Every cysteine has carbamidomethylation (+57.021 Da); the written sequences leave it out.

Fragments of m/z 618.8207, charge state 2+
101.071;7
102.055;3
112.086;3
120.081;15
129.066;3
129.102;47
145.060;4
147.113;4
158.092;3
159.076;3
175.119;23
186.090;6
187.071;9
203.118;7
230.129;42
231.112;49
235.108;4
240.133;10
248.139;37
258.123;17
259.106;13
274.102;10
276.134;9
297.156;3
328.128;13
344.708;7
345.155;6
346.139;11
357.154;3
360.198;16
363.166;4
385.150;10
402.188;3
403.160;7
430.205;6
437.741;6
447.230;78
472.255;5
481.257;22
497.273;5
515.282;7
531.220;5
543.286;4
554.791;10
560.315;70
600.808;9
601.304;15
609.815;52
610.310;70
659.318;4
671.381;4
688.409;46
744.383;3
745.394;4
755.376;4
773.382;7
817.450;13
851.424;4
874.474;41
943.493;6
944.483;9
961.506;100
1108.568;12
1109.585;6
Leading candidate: QFSGEKISGQR [99%]
Modified residues: none; Formula: C52H85N17O18; Intensity explained: 75%; Bonds covered: 9 of 10; Precursor neutral mass: 1235.627 Da; Residues the ladder does not order: G9-Q10
Labelled peaks: 101.071 (a1), 102.055 (Imm-E), 112.086 (Imm-R-NH3), 120.081 (Imm-F), 145.060 (SG internal), 158.092 (y1-NH3), 159.076 (GE-CO internal), 175.119 (y1), 187.071 (GE internal), 235.108 (FS internal), 248.139 (a2), 258.123 (b2-H2O), 259.106 (b2-NH3), 274.102 (SGE internal), 276.134 (b2), 344.708 (y6++), 345.155 (b3-H2O), 346.139 (b3-NH3), 360.198 (y3), 363.166 (b3), 403.160 (b4-NH3), 430.205 (y4-NH3), 437.741 (y8++), 447.230 (y4), 472.255 (y9-H2O++), 481.257 (y9++), 531.220 (b5-H2O), 543.286 (y5-NH3), 554.791 (y10++), 560.315 (y5), 609.815 (precursor-H2O++), 610.310 (precursor-NH3++), 659.318 (b6-H2O), 671.381 (y6-NH3), 688.409 (y6), 773.382 (b7-NH3), 817.450 (y7), 874.474 (y8), 943.493 (y9-H2O), 944.483 (y9-NH3), 961.506 (y9), 1108.568 (y10)

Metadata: Fragmented using HCD. Sample: chemically synthesised peptides.